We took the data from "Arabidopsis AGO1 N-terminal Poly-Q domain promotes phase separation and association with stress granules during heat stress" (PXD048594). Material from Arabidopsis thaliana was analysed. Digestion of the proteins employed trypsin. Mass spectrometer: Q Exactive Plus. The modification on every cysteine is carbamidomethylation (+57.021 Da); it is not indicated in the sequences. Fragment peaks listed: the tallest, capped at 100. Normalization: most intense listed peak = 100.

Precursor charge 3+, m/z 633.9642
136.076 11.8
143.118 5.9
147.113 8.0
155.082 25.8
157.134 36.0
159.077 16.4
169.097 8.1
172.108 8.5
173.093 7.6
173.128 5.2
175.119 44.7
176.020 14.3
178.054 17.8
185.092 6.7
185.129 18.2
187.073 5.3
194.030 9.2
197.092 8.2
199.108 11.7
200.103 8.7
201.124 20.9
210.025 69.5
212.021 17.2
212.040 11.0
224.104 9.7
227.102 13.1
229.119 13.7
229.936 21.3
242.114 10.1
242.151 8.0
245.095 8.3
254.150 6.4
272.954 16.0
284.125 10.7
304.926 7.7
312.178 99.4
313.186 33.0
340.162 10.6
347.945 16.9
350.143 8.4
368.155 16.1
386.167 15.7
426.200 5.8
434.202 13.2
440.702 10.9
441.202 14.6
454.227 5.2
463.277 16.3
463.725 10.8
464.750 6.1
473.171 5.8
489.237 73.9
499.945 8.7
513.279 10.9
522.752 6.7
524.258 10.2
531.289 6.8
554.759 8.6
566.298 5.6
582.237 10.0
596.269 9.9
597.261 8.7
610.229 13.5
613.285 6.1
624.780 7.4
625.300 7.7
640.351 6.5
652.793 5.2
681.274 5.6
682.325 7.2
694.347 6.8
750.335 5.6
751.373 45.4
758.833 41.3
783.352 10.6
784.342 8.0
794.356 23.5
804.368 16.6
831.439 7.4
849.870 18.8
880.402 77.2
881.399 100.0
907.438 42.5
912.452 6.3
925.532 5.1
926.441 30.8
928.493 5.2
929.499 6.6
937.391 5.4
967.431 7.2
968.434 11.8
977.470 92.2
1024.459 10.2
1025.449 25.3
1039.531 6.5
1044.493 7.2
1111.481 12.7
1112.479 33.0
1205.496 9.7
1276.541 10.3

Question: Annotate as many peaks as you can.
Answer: 175.119 -> y1+ | 312.178 -> y2+ | 524.258 -> y4+ | 625.300 -> y5+ | 682.325 -> y6+ | 907.438 -> y8+ | 454.227 -> y8++ | 1044.493 -> y9+ | 522.752 -> y9++ | 652.793 -> y11++ | 758.833 -> y13++ | 794.356 -> y14++ | 185.129 -> b2+ | 313.186 -> b3+ | 849.870 -> y15-NH3++ | 157.134 -> a2+ | 284.125 -> internal APD | 350.143 -> internal PDH | 473.171 -> internal PDME | 596.269 -> internal PQGTPD | 610.229 -> internal PDMEH

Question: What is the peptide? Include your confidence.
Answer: ALQAPDMEHPQGTPDHR [firm, 99%]
Probable co-eluting peptide: GPSGSPWYGSDR, 2+, precursor 633.28. Ions: 155.082 -> b2+ | 242.114 -> b3+ | 386.167 -> b5+ | 434.202 -> y4+ | 597.261 -> y5+ | 967.431 -> y8+ | 1111.481 -> y10+